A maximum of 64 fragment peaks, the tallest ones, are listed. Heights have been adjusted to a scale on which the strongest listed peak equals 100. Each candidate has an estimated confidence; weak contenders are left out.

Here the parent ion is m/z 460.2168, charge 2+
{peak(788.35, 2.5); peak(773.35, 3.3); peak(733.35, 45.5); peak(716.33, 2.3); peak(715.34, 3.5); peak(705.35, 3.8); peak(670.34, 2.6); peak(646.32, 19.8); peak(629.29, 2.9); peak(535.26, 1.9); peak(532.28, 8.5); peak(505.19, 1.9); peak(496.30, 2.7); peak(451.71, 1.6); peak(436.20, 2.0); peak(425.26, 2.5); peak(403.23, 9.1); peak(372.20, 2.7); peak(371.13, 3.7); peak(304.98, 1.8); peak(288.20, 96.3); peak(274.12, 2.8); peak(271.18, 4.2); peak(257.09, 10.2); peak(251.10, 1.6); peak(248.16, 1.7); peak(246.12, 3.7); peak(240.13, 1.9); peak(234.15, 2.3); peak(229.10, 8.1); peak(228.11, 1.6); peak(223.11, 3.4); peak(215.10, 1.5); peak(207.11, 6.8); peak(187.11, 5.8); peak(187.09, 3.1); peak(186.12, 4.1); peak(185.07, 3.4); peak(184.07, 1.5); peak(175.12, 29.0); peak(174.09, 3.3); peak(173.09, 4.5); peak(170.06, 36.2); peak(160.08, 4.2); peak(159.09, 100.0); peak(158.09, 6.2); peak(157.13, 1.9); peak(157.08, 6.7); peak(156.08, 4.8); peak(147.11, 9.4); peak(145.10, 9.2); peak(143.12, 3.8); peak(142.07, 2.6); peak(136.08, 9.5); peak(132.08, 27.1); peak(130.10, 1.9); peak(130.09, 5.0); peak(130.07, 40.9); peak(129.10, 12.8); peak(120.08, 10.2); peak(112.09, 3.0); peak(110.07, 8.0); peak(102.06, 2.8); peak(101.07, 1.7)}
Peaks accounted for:
175.12	y1 +R
288.20	y2 +L
403.23	y3 +D
532.28	y4 +E
646.32	y5 +N
733.35	y6 +S
274.12	b2 +WS
158.09	y1-NH3
271.18	y2-NH3
629.29	y5-NH3
715.34	y6-H2O
716.33	y6-NH3
371.13	b3-NH3
246.12	a2
102.06	imm E
112.09	imm R-NH3
159.09	imm W
Best hit: WSNEDLR
Estimated probability: 99%
Formula: C39H58N12O14
Explained intensity: 54%
Bond coverage: 6 of 6
Source protein: Glucose-6-phosphate 1-dehydrogenase (zwf, P54547)
Position in protein: 52-58
Species: Bacillus subtilis
Specificity: one end was not made by the enzyme
Order not shown by the fragments: none

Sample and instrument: Sample from Bacillus subtilis subsp. subtilis str. 168. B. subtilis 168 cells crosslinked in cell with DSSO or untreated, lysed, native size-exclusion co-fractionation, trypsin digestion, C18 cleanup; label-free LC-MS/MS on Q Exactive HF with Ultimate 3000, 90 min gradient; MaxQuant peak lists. Conditions of this sample: strain: 168. Proteolytic enzyme: trypsin.